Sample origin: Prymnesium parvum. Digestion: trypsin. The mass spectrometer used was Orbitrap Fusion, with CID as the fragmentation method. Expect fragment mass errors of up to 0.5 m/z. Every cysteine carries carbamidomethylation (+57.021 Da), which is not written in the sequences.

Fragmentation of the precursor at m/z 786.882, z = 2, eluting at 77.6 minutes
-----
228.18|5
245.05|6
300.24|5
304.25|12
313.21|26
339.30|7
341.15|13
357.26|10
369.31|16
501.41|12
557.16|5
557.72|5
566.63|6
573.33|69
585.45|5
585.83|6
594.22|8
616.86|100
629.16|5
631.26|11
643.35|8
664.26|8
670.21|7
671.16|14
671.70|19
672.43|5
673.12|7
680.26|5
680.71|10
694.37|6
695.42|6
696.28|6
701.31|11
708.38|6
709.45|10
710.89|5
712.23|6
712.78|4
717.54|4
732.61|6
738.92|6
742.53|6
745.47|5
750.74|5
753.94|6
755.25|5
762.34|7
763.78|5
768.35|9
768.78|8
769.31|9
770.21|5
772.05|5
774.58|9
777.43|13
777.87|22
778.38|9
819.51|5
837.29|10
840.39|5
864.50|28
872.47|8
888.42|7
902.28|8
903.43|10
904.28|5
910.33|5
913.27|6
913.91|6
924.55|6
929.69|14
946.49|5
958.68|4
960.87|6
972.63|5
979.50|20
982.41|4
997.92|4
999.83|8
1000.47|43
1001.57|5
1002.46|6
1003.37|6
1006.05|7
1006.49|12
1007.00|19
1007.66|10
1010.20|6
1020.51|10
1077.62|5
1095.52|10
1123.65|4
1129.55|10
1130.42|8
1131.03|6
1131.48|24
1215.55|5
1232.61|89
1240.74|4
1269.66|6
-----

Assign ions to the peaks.
228.18 = b3, 304.25 = y2, 313.21 = a4, 341.15 = b4, 573.33 = y5, 616.86 = y11^2, 701.31 = y6, 709.45 = b8, 777.87 = prec-18^2, 864.50 = y7, 872.47 = b9, 979.50 = y8, 1000.47 = b10, 1001.57 = b10 isotope, 1215.55 = y11-17, 1232.61 = y11, 1269.66 = b13

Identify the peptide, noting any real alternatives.
#1 LGGLPGVDYQPGDER, probability 99%

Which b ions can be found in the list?
b3, b4, b8, b9, b10 and b13.

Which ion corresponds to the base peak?
m/z 616.86 represents y11^2, namely the last 11 residues (PGVDYQPGDER), charge 2+.